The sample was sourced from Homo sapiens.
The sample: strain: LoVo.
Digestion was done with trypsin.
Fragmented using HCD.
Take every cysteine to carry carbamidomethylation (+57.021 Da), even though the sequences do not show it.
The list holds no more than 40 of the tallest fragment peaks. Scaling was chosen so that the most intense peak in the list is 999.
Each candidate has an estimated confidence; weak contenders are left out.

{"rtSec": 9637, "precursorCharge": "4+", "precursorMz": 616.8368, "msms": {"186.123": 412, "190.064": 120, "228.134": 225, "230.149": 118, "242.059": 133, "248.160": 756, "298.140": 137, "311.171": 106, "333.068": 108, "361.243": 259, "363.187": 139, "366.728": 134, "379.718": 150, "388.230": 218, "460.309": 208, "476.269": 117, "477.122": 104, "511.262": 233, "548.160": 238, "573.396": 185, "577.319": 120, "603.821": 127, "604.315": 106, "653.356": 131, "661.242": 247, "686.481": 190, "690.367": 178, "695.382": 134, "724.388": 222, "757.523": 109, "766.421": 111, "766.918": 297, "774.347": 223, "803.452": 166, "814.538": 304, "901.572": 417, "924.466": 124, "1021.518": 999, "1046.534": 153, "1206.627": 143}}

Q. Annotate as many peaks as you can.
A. int. GK = 186.123, int. GGL = 228.134, y2-H2O = 230.149, y2 = 248.160, int. PAE = 298.140, y3 = 363.187, y4 = 476.269, y9++ = 511.262, y5 = 577.319, y11++ = 603.821, y12++ = 653.356, b7 = 690.367, y6 = 724.388, y15++ = 766.918, b8 = 803.452, y8 = 924.466, y9 = 1021.518, b11 = 1046.534, y11 = 1206.627

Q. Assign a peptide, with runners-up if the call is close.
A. (carb)-VKAHGPGLEGGLVGKPAEFTIDTK
How sure: 0.99

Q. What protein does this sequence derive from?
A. Filamin-B (FLNB, O75369), residues 1043 to 1066.

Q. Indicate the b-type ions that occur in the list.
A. b7, b8 and b11.

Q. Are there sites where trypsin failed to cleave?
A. 1, C-terminal to K2.